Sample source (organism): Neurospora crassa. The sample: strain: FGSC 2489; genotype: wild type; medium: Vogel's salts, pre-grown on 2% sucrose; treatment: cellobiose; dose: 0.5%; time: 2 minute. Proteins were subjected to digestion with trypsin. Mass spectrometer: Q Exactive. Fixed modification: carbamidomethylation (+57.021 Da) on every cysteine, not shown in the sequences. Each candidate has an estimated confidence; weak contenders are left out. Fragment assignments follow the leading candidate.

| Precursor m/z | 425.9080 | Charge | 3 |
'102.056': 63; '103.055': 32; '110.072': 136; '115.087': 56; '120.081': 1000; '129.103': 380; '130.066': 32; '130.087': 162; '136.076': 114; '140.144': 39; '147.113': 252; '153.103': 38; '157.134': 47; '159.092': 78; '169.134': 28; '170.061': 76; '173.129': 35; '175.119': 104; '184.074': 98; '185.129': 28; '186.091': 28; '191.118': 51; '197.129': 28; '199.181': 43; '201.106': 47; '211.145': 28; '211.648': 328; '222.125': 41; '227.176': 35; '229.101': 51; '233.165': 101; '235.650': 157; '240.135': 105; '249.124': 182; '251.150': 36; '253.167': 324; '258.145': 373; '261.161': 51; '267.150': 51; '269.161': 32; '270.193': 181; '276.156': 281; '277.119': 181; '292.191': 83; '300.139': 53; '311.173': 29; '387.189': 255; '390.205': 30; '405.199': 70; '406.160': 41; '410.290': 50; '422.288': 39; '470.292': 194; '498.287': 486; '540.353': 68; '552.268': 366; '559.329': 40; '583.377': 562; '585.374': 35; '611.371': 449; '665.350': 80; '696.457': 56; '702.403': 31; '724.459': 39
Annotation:
  147.113 y1 +K
  276.156 y2 +E
  405.199 y3 +E
  552.268 y4 +F
  665.350 y5 +I
  270.193 b2 +LR
  498.287 b4 +PM
  611.371 b5 +L
  724.459 b6 +I
  129.103 y1-H2O
  130.087 y1-NH3
  258.145 y2-H2O
  130.066 y2-NH3 2+
  387.189 y3-H2O
  253.167 b2-NH3
  175.119 b3-H2O 2+
  470.292 a4
  583.377 a5
  696.457 a6
  199.181 int(LI-CO)
  201.106 int(PM-CO)
  227.176 int(LI)
  229.101 int(PM)
  233.165 int(IF-CO)
  249.124 int(FE-CO)
  261.161 int(IF)
  277.119 int(FE)
  390.205 int(IFE)
  406.160 int(FEE)
  102.056 E immonium
  120.081 F immonium
Sequences that fit:
- LRPMLIFEEK 0.99
Chemical formula: C59H98N14O15S
Monoisotopic mass: 1274.7057 Da
Cleavages seen: 7 of 9
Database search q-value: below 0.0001
Taxon: Neurospora crassa
Residues whose order the peaks leave open: L1-R2, P3-M4